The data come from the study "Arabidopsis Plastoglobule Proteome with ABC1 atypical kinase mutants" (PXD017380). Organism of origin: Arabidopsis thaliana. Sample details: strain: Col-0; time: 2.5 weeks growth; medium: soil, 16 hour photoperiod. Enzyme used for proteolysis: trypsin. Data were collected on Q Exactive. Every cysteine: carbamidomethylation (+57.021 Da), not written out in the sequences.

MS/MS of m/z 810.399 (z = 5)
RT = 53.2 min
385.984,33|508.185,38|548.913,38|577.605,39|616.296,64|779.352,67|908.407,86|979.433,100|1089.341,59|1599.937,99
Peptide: GAMEYTIVVAETADSPATLQYLAPYTGAALAEYFMYR
Assignment confidence: 0.60
Other candidates: none in contention
Precursor neutral mass: 4046.959 Da
Annotation: 616.296 y4 | 779.352 y5 | 908.407 y6 | 979.433 y7